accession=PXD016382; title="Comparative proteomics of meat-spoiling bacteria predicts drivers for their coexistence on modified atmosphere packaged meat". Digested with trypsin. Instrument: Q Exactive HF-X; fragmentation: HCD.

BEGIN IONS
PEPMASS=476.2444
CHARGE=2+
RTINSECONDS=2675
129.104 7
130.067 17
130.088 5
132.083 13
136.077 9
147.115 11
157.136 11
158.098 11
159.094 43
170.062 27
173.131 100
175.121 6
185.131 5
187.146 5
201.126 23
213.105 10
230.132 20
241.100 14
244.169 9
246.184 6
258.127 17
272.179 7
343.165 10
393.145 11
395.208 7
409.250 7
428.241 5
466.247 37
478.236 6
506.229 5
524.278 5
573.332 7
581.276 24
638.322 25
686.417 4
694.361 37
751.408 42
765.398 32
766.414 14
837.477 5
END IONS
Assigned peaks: y1 +R 175.12 | y3 +GY 395.21 | y4 +A 466.25 | y5 +D 581.28 | y6 +L 694.36 | y7 +A 765.40 | b2 +WA 258.13 | a2 230.13 | imm(Y) 136.08 | imm(W) 159.09
Possible sequences:
  WALDAGYR (confident)
Mods: none
Theoretical neutral mass: 950.4610 Da
Intensity explained: 35%
Cleavages seen: 6 of 7
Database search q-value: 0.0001